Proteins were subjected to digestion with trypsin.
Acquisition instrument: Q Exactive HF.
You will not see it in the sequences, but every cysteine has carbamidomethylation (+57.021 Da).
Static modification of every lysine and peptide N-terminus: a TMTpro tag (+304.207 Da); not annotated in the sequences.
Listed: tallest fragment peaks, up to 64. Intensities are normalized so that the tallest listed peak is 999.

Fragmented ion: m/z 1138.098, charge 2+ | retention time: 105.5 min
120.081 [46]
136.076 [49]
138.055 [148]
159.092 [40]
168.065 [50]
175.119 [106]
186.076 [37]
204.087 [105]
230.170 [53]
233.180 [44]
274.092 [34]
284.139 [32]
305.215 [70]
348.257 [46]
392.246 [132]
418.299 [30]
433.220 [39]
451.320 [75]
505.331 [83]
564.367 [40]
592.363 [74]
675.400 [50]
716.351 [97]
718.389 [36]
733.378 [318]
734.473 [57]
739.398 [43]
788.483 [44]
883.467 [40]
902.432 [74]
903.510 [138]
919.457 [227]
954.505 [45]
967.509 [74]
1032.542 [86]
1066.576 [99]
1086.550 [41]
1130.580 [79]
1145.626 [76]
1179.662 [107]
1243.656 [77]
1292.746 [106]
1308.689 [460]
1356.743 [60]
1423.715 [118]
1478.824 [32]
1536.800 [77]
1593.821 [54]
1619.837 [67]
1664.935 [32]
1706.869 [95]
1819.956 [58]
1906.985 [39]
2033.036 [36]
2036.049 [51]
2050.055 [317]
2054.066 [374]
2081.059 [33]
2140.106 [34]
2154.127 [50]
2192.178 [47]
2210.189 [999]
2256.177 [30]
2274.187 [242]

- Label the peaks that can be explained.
  175.119 y1 +R
733.378 y5
919.457 y6 +W
1032.542 y7 +I
1145.626 y8 +L
1308.689 y9 +Y
1423.715 y10 +D
1536.800 y11 +I
392.246 b1 +S
505.331 b2 +L
592.363 b3 +S
739.398 b4 +M[Oxidation]
967.509 b6 +ID
1130.580 b7 +Y
1243.656 b8 +L
1356.743 b9 +I
433.220 y3-NH3
716.351 y5-NH3
902.432 y6-NH3
1619.837 y12-CH4SO
1706.869 y13-CH4SO
1819.956 y14-CH4SO
675.400 b4-CH4SO
788.483 b5-CH4SO
903.510 b6-CH4SO
1066.576 b7-CH4SO
1179.662 b8-CH4SO
1292.746 b9-CH4SO
1478.824 b10-CH4SO
564.367 a3
120.081 imm. F
136.076 imm. Y
159.092 imm. W
305.215 whole tag

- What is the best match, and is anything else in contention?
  {"SLSM[Oxidation]IDYLIWPWFQR": "99%"}

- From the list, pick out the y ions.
  y1, y5, y6, y7, y8, y9, y10 and y11.